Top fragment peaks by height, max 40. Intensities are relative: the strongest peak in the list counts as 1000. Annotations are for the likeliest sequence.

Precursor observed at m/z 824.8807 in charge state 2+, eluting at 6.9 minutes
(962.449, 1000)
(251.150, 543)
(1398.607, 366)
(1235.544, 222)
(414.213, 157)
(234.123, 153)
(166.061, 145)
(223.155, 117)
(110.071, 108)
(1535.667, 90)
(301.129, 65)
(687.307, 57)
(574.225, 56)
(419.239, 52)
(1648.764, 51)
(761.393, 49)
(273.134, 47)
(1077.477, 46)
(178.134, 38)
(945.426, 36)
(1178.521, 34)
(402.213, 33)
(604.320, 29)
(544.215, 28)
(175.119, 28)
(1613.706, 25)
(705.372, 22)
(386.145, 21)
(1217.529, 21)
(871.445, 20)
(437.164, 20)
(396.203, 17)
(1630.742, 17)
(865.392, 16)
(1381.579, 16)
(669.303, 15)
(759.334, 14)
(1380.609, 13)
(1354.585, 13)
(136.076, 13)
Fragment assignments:
110.07 → imm(H)
136.08 → imm(Y)
175.12 → y1
223.16 → a2
251.15 → b2
273.13 → int HY-28
301.13 → int HY
396.20 → b3-18
402.21 → y3-17
414.21 → b3
419.24 → y3
437.16 → int YGTD
544.22 → int PC(+57.02)TGQ
604.32 → y5
669.30 → b6-18
687.31 → b6
705.37 → y6
759.33 → y13-18^2
865.39 → y7
945.43 → y8-17
962.45 → y8
1077.48 → y9
1178.52 → y10
1217.53 → y11-18
1235.54 → y11
1380.61 → y12-18
1381.58 → y12-17
1398.61 → y12
1535.67 → y13
Leading candidate: LHYGTDPC(+57.02)TGQPFR, 99%
Chemical formula: C72H105N21O22S; Explained intensity: 85%; Cleavages seen: 11 of 13; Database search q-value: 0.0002; Precursor neutral mass: 1647.747 Da; Residues whose order the peaks leave open: G10-Q11, P12-F13

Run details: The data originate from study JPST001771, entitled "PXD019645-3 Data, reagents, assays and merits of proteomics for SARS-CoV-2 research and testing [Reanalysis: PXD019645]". Enzymatic digestion was performed using trypsin. The peptides were measured on Orbitrap Fusion Lumos.